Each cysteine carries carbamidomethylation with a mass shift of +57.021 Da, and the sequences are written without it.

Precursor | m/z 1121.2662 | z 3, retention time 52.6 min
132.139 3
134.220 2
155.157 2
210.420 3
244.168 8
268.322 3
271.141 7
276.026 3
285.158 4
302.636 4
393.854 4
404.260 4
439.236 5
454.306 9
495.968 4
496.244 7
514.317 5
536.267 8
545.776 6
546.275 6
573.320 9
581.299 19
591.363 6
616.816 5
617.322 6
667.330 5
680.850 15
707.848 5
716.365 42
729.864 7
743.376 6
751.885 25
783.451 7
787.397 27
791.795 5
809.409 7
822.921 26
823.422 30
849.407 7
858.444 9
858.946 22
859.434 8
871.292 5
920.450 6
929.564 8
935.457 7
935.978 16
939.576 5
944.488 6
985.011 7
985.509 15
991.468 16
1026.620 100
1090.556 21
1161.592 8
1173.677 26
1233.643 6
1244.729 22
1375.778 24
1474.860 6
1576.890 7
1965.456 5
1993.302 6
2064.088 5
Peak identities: y2 (244.168), b3 (271.141), internal-AAAA (285.158), y4 (454.306), b10²⁺ (496.244), b5 (536.267), b11²⁺ (545.776), b11²⁺ 13C (546.275), internal-PPGALH (573.320), b12²⁺ (581.299), y5 (591.363), b13²⁺ (616.816), b13²⁺ 13C (617.322), b14²⁺ (680.850), b15-NH3²⁺ (707.848), b15²⁺ (716.365), b16-NH3²⁺ (743.376), b16²⁺ (751.885), b17²⁺ (787.397), b18²⁺ (822.921), b18²⁺ 13C (823.422), b8 (849.407), b19²⁺ (858.444), b9 (920.450), y9 (929.564), b21-NH3²⁺ (935.978), b21²⁺ (944.488), b22-H2O²⁺ (985.011), b22-NH3²⁺ (985.509), b10 (991.468), y10 (1026.620), b11 (1090.556), b12 (1161.592), y11 (1173.677), y12 (1244.729), y13 (1375.778), y14 (1474.860)
Sequences that fit:
1. AAQHQANQAAVAAQAAAAAATVMAFPPGALHPLPK, 99%
Chemical formula: C149H237N45O42S; Matched intensity: 80%; Bonds covered: 23 of 34

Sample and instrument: The sample originates from Homo sapiens. The protease here was trypsin. Frag. method: HCD.